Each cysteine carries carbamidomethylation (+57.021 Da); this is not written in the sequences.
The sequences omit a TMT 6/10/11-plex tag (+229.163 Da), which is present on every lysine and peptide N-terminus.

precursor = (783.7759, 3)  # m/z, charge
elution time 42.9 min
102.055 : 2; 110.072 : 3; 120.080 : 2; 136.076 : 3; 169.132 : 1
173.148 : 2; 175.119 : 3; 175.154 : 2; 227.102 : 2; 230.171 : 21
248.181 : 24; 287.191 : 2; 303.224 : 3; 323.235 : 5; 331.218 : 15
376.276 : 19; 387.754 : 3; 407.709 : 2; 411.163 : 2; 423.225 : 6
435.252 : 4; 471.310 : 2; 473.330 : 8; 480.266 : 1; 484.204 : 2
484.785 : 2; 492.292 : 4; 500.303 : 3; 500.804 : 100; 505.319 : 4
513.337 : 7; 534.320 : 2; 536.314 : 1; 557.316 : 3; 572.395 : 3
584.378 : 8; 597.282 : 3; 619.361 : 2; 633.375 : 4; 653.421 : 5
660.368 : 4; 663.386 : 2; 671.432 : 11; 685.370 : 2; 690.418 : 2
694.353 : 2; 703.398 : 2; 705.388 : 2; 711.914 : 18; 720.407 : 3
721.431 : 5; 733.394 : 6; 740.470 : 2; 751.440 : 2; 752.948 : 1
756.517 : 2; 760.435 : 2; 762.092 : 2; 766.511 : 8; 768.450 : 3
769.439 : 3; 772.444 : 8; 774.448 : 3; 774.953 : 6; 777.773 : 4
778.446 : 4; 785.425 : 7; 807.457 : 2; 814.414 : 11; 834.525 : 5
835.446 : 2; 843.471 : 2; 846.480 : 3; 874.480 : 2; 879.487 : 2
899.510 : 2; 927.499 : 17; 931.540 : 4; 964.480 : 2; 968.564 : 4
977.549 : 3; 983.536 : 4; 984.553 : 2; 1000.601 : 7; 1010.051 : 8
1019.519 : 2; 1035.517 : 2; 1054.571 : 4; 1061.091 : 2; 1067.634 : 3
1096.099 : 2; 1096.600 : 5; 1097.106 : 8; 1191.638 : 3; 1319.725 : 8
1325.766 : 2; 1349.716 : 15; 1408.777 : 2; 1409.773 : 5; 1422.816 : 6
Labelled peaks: 376.28: y(1)+, 323.24: y(3)++, 387.75: y(4)++, 1000.60: y(6)+, 500.80: y(6)++, 1325.77: y(9)+, 663.39: y(9)++, 1422.82: y(10)+, 711.91: y(10)++, 768.45: y(11)++, 1010.05: y(15)++, 331.22: b(1)+, 557.32: b(3)+, 685.37: b(4)+, 814.41: b(5)+, 927.50: b(6)+, 1349.72: b(10)+, 492.29: y(6)-NH3++, 703.40: y(10)-NH3++, 303.22: a(1)+, 899.51: a(6)+, 777.77: precursor-H2O+++, 227.10: internal PE, 423.23: internal PPLD, 484.20: internal PEQE, 102.06: Imm-E, 230.17: tag ion
ID: TPEQELPPLDPEEIRK (confidence 0.99)
Calculated mass: 2348.2993 Da | Precursor mass error: +2.8 ppm | Intensity explained: 51% | Cleavages seen: 10 of 15

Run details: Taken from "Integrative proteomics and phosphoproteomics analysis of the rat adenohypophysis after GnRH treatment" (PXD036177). Taxon: Rattus norvegicus. Sample details: material: adenohypophysis; multiplexed conditions: negative control and GnRH (gonadorelin) treated. enzyme=trypsin. Fragment spectra were generated by HCD and measured on Q Exactive HF.